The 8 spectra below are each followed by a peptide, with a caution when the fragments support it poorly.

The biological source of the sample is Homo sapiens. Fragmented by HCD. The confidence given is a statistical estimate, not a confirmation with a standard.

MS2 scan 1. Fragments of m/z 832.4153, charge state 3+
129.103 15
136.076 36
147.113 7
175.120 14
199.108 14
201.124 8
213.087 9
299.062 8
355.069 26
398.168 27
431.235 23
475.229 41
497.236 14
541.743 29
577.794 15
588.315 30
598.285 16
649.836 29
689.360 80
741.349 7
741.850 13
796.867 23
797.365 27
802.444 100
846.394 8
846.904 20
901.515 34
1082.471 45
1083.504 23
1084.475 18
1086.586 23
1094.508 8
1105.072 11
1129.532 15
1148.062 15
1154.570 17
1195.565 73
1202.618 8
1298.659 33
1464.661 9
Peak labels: y1 +R (175.120); y4 +GNE (475.229); y5 +I (588.315); y6 +T (689.360); y7 +I (802.444); y8 +V (901.515); y10 +GQ (1086.586); y12 +PD (1298.659); y12++ (649.836); b10 (1084.475); int(PD) (213.087); int(PDGQ) (398.168); int(PDGQV) (497.236); Imm-Y (136.076)
Peptide matches:
1. SSSSVEKSYELPDGQVITIGNER (strong, 90%)
Mods: none
Chemical formula: C105H171N29O41
Precursor error: +2.1 ppm
Matched intensity: 50%
Order not shown by the fragments: S1-E10, P12-D13, G14-Q15, G20-E22

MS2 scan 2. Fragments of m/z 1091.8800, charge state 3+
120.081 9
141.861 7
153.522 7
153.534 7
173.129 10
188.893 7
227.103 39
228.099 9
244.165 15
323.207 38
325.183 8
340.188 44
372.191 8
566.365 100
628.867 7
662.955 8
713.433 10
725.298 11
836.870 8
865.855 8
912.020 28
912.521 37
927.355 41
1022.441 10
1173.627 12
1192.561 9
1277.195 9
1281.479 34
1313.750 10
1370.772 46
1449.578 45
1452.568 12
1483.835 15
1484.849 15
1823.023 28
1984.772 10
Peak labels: y2 +PK (244.165); y5 +PPK (566.365); y6 +F (713.433); y11++ (628.867); y12 +G (1313.750); y13 +G (1370.772); y14 +L (1483.835); y17 +PEL (1823.023); y17++ (912.020); int(PPK) (323.207); int(LGGP) (325.183); Imm-F (120.081); y17++ iso1 (912.521); y14 iso1 (1484.849)
Peptide matches:
1. [Acetyl]-C[Carbamidomethyl]DTPPPC[Carbamidomethyl]PRC[Carbamidomethyl]PAPELLGGPSVFLFPPKPK (strong, 90%)
Mods: acetylation on the N-terminus, carbamidomethylation on C1, carbamidomethylation on C7 and carbamidomethylation on C10
Chemical formula: C149H229N37O40S3
Precursor error: -0.1 ppm
Matched intensity: 51%
Order not shown by the fragments: C1-A12, P13-L15, P19-L23, P25-K27, P28-K29

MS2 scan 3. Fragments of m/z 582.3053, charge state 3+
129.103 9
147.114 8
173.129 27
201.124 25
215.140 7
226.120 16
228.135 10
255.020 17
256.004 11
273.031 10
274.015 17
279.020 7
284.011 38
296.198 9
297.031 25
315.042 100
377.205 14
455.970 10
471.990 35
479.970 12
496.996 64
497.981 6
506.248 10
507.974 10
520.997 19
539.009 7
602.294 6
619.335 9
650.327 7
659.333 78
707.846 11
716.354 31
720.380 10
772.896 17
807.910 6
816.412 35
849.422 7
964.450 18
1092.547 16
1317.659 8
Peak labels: y1 +K (147.114); y3 +TE (377.205); y4 +E (506.248); y5 +L (619.335); y6 +T (720.380); y7 +E (849.422); y8 +D (964.450); y9 +K (1092.547); y11 +PQ (1317.659); y11++ (659.333); y12++ +N (716.354); y13++ +I (772.896); y14++ +S (816.412); b2 +LS (201.124); y1-H2O (129.103); y11-H2O++ (650.327); y12-NH3++ (707.846); b3-H2O (296.198); a2 (173.129); int(TL) (215.140); int(PQ) (226.120); int(IN) (228.135)
Peptide matches:
1. LSINPQKDETLETEK (very strong, 99%)
Mods: none
Chemical formula: C74H125N19O29
Precursor error: +2.9 ppm
Matched intensity: 49%
Order not shown by the fragments: P5-Q6, T13-E14

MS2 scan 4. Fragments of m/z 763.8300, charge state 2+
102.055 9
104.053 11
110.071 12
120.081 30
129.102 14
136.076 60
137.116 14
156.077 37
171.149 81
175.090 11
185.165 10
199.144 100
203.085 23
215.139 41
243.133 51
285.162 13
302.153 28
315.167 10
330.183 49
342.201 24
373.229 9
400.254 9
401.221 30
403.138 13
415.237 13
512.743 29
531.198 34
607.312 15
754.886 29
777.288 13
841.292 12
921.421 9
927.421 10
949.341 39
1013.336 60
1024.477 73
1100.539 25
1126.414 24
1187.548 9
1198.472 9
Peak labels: y1 +H (156.077); y3 +SC[Carbamidomethyl] (403.138); y5 +GA (531.198); y7 +YM[Oxidation] (841.292); y9 +GD (1013.336); y10 +L (1126.414); b2 +VV (199.144); b3 +M (330.183); b4 +A (401.221); y9-CH4SO (949.341); a2 (171.149); int(MA-CO) (175.090); int(MA) (203.085); int(VMA) (302.153); int(VMAL) (415.237); Imm-M (104.053); Imm-H (110.071); Imm-Y (136.076)
Peptide matches:
1. VVMALGDYM[Oxidation]GASC[Carbamidomethyl]H (very strong, 99%)
Mods: oxidation on M9 and carbamidomethylation on C13
Chemical formula: C63H99N17O21S3
Precursor error: +6.0 ppm
Matched intensity: 58%
Order not shown by the fragments: G6-D7, Y8-M9, G10-A11, S12-C13

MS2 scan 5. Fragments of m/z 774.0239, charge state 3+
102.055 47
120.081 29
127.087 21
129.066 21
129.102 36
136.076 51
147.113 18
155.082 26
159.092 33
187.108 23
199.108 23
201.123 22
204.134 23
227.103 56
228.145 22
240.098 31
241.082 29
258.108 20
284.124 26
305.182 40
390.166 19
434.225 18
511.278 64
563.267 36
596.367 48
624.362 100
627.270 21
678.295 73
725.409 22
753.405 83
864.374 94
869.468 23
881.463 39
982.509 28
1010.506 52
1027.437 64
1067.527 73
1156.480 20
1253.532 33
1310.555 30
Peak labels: y1 +K (147.113); y2 +G (204.134); y3 +T (305.182); y4 +E (434.225); y5 +E (563.267); y6 +D (678.295); y7 +W (864.374); y8 +Y (1027.437); y9 +E (1156.480); y10 +P (1253.532); y10++ (627.270); y11 +G (1310.555); b2 +RA (228.145); b4 +PW (511.278); b5 +I (624.362); b6 +E (753.405); b7 +Q (881.463); b8 +E (1010.506); b9 +G (1067.527); y1-H2O (129.102); y2-NH3 (187.108); a5 (596.367); a6 (725.409); a8 (982.509); int(GP-CO) (127.087); int(GP) (155.082); int(PE-CO) (199.108); int(PE) (227.103); int(EQ-H2O) (240.098); int(EQ) (258.108); int(EGP) (284.124); int(PEY) (390.166); Imm-E (102.055); Imm-Y (136.076); Imm-W (159.092)
Peptide matches:
1. RAPWIEQEGPEYWDEETGK (very strong, 99%)
Mods: none
Chemical formula: C104H146N26O35
Precursor error: +2.4 ppm
Matched intensity: 92%
Order not shown by the fragments: R1-A2, P3-W4

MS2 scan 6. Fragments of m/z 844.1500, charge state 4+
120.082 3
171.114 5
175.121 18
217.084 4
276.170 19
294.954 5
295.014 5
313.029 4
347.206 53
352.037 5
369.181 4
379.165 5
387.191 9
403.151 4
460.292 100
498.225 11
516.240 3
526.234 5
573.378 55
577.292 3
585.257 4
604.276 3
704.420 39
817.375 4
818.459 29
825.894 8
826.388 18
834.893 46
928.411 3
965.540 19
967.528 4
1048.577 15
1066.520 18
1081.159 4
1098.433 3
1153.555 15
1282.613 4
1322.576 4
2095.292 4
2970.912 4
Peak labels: y1 +R (175.121); y2 +T (276.170); y3 +A (347.206); y4 +L (460.292); y5 +I (573.378); y6 +M (704.420); y7 +N (818.459); y8 +F (965.540); int(LG) (171.114); int(TD) (217.084); int(LGTD) (387.191); int(GTDE) (403.151); Imm-F (120.082)
Peptide matches:
1. [Carbamyl]-QEDAQ[Deamidated]RLYQAGEGRLGTDESC[Carbamidomethyl]FNMILATR (very weak, 35%)
2. [Carbamyl]-QEDAQRLYQ[Deamidated]AGEGRLGTDESC[Carbamidomethyl]FNMILATR (very weak, 35%)
3. [Carbamyl]-Q[Deamidated]EDAQRLYQAGEGRLGTDESC[Carbamidomethyl]FNMILATR (very weak, 15%)
4. none of these (very weak, 15%)
The fragments leave the site open.

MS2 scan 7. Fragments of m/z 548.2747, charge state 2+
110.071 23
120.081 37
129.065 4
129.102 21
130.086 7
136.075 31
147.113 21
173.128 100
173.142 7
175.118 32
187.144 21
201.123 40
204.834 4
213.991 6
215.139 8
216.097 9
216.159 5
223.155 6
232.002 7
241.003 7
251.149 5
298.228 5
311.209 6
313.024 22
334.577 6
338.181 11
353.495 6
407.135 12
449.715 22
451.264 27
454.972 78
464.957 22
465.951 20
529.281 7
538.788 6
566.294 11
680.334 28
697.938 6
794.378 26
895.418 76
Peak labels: y1 +R (175.118); y2 +Y (338.181); y3 +L (451.264); y4 +D (566.294); y5 +N (680.334); y6 +N (794.378); y7 +T (895.418); b2 +SL (201.123); a2 (173.128); int(LT-CO) (187.144); int(LT) (215.139); int(TN) (216.097); Imm-Y (136.075)
Peptide matches:
1. SLTNNDLYR (very strong, 99%)
Mods: none
Chemical formula: C46H74N14O17
Precursor error: -0.7 ppm
Matched intensity: 53%
Order not shown by the fragments: S1-L2

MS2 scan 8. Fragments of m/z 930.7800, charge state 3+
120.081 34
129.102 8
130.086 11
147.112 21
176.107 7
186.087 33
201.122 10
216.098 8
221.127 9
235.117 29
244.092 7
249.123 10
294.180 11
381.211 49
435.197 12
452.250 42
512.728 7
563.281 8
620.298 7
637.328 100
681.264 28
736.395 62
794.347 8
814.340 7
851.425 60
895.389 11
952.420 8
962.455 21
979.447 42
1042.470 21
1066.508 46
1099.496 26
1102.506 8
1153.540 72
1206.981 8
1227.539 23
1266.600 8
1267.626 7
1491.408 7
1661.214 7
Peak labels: y1 +K (147.112); y2 +F (294.180); y3 +S (381.211); y4 +A (452.250); y6 +GQ (637.328); y7 +V (736.395); y8 +D (851.425); y10 +SQ (1066.508); y11 +S (1153.540); y1-H2O (129.102); y1-NH3 (130.086); y5-NH3 (563.281); y6-NH3 (620.298); y9-NH3 (962.455); int(GQ) (186.087); int(LS) (201.122); int(SQ) (216.098); int(FT-CO) (221.127); int(PH) (235.117); int(QD) (244.092); int(FT) (249.123); int(PHAE) (435.197); int(PHAEMD) (681.264); Imm-F (120.081)
Peptide matches:
1. [Acetyl]-VRFTPHAEMDLGQLSSQDVGQASFK (strong, 90%)
Mods: acetylation on the N-terminus
Chemical formula: C121H188N34O40S
Precursor error: -9.3 ppm
Matched intensity: 77%
Order not shown by the fragments: V1-L14, S16-Q17, G20-Q21